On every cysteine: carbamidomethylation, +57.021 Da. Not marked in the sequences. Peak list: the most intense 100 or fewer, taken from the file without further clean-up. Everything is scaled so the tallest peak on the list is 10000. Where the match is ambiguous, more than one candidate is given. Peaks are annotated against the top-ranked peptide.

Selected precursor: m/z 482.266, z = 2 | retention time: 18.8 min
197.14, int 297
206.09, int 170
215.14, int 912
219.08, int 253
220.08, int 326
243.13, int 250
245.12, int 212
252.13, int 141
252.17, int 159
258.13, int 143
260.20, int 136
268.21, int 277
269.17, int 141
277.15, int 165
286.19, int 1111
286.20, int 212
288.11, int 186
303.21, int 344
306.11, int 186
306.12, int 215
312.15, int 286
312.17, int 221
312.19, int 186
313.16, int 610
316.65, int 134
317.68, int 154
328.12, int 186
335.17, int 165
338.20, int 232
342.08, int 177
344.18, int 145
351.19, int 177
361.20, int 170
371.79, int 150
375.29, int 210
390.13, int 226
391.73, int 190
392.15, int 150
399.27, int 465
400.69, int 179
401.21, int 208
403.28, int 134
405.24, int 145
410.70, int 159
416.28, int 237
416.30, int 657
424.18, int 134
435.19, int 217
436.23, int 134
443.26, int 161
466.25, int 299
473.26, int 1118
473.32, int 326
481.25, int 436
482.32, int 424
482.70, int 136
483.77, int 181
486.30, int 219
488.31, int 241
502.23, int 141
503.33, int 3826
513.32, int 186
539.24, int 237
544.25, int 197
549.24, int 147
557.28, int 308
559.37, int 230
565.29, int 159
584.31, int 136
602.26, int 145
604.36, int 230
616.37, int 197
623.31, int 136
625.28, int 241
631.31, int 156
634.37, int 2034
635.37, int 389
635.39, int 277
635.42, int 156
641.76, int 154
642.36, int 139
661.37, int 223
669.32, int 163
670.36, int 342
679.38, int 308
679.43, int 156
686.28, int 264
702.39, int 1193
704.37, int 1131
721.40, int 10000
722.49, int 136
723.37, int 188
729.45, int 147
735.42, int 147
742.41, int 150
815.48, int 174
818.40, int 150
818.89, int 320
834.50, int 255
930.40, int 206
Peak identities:
303.21  y2+
416.30  y3+
503.33  y4+
252.17  y4++
634.37  y5+
317.68  y5++
721.40  y6+
361.20  y6++
834.50  y7+
243.13  b2+
286.19  y2-NH3+
399.27  y3-NH3+
486.30  y4-NH3+
616.37  y5-H2O+
704.37  y6-NH3+
312.15  b3-H2O+
215.14  a2+
473.26  precursor-H2O++
219.08  SM internal
306.11  SMS internal
635.37  y5+ isotope
Ranking:
1. EISMSIKR (secure)
Formula: C40H74N12O13S; Monoisotopic mass: 962.5219 Da; Matched intensity: 58%; Bonds covered: 6 of 7; From protein: Small ribosomal subunit protein uS13 (rpsM, P0A7T1); Position in protein: 72-79; Protein's organism: Escherichia coli

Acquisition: Organisms in this study: Saccharomyces cerevisiae and Escherichia coli str. K-12 substr. W3110. The proteins were cleaved with trypsin. Mass spectrometer: Bruker Daltonics timsTOF series.